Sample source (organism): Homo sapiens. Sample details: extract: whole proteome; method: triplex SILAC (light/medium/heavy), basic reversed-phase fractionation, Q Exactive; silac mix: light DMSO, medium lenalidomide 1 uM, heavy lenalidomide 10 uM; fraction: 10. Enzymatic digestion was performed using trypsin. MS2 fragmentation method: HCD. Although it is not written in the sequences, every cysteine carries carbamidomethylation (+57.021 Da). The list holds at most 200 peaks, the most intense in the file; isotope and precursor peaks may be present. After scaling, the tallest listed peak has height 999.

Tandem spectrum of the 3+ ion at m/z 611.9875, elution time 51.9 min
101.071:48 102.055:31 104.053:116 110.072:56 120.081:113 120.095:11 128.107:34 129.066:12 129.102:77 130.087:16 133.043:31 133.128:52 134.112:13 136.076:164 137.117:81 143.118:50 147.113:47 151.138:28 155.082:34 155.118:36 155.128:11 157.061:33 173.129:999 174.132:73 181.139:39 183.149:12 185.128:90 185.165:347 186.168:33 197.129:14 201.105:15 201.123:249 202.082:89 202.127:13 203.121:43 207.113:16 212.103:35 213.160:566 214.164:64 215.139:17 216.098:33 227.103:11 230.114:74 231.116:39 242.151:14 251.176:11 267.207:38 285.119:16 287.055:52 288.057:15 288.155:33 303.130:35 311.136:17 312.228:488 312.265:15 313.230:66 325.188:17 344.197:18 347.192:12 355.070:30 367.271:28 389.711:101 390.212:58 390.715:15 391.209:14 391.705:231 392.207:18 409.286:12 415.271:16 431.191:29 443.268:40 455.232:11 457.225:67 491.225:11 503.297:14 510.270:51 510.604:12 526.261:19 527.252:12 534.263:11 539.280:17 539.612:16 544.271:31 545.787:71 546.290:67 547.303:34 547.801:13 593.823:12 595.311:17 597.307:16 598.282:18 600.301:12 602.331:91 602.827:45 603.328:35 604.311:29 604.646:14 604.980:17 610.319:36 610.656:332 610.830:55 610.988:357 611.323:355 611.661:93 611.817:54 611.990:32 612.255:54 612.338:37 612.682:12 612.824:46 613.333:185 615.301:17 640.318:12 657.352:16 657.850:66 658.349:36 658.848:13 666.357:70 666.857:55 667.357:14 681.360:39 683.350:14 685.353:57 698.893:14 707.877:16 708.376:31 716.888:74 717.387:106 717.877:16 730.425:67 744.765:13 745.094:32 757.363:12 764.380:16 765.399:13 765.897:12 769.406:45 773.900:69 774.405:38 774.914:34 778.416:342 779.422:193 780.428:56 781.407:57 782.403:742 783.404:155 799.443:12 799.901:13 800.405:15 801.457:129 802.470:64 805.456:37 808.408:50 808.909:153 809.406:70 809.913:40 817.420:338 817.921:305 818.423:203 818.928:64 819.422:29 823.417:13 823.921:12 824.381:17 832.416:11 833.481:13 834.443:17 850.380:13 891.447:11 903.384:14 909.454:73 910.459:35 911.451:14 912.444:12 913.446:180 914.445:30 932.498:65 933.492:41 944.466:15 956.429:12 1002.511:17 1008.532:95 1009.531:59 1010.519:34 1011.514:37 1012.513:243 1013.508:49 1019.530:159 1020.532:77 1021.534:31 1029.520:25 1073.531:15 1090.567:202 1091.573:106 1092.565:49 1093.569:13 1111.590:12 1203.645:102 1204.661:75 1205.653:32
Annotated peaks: a2 at 173.129; y15++ at 817.420; y15++ M+1 at 817.921; b2 at 201.123; y15++ M+2 at 818.423; y10 at 1090.567; y9 at 1019.530; y15-NH3++ at 808.909; y7 at 801.457; M immonium at 104.053; y13++ M+1 at 717.387; y10 M+1 at 1091.573; y11 at 1203.645; y11++ at 602.331; y9 M+1 at 1020.532; y1-H2O at 129.102; y13++ at 716.888; a2 M+1 at 174.132; y10++ at 545.787; y15-NH3++ M+1 at 809.406; y12++ at 666.357; y14++ at 773.900; y10++ M+1 at 546.290; y6 at 730.425; y12-NH3++ at 657.850; y8 at 932.498; y15++ M+3 at 818.928; y12++ M+1 at 666.857; y9++ at 510.270; y15-H2O++ at 808.408; Q immonium at 101.071; y1 at 147.113; y11++ M+1 at 602.827; y15-NH3++ M+2 at 809.913; y14++ M+1 at 774.405; y12-NH3++ M+1 at 658.349; internal SNT at 303.130; y11++ M+2 at 603.328; y14++ M+2 at 774.914; b3 at 288.155; prec+++ at 611.990; y9 M+2 at 1021.534; y13-NH3++ at 708.376; E immonium at 102.055; internal SNTQ at 431.191; y9-NH3 at 1002.511; y1-NH3 at 130.087; y13-H2O++ at 707.877; y12-H2O++ at 657.352; internal SNT-H2O at 285.119; y10-NH3 at 1073.531; y12++ M+2 at 667.357; y4 at 503.297; b2 M+1 at 202.127; y12-NH3++ M+2 at 658.848; y14-NH3++ at 765.399; y3 at 347.192; y11-NH3++ at 593.823; y14-NH3++ M+1 at 765.897
Rank 1: SLSNTQLASMANLRAEK - confident
Mods: none | Bonds covered: 13 of 16 | From protein: Ligand-dependent nuclear receptor-interacting factor 1 (LRIF1, Q5T3J3) | Protein positions: 428-444 | Protein's organism: Homo sapiens | Measured neutral mass: 1832.941 Da | Residues whose order the peaks leave open: S1-L2, N12-L13, A15-E16